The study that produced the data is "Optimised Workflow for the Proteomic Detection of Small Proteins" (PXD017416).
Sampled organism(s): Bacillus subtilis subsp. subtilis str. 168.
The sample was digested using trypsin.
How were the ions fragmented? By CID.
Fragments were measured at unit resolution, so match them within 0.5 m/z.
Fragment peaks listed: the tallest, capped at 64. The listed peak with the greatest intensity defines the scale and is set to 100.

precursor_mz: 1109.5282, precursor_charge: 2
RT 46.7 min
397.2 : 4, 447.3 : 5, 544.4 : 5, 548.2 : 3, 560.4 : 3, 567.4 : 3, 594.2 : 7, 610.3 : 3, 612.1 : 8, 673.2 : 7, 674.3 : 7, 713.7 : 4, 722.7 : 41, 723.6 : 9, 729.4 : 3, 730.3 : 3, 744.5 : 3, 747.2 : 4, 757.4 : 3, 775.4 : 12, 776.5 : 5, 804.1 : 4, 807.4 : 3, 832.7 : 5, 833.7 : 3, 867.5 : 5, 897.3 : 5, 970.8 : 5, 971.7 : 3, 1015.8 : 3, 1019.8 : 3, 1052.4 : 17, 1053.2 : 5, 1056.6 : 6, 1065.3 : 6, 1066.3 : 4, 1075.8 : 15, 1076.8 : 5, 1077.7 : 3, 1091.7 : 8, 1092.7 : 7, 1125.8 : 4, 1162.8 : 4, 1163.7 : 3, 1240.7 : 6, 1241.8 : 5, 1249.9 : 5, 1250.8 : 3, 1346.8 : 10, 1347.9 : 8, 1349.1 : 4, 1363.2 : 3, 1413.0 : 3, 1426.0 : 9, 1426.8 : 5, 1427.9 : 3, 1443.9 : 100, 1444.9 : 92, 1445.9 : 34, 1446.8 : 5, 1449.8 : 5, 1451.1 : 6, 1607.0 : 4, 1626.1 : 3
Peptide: DYFEGYPPSSPSFAILKDGK, probability 99%
Molecular formula: C104H148N22O32 | Calculated monoisotopic mass: 2217.0630 Da | Precursor error: -9.5 ppm | Intensity explained: 68% | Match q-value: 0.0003 | Measured neutral mass: 2217.042 Da | Residues whose order the peaks leave open: S12-F13, A14-I15, K17-K20
Annotated peaks: 447.3 y4+, 560.4 y5+ +L, 744.5 y7+ +AI, 1075.8 y10+ +PSF, 1162.8 y11+ +S, 1249.9 y12+ +S, 1346.8 y13+ +P, 1443.9 y14+ +P, 722.7 y14++, 1607.0 y15+ +Y, 804.1 y15++, 832.7 y16++ +G, 897.3 y17++ +E, 970.8 y18++ +F, 1052.4 y19++ +Y, 612.1 b5+, 775.4 b6+ +Y, 1056.6 b9+ +PPS, 1240.7 b11+ +SP, 1426.0 y14-H2O+, 594.2 b5-H2O+, 757.4 b6-H2O+, 776.5 b6+ iso1, 1076.8 y10+ iso1, 1163.7 y11+ iso1, 1241.8 b11+ iso1, 1250.8 y12+ iso1, 1347.9 y13+ iso1, 1444.9 y14+ iso1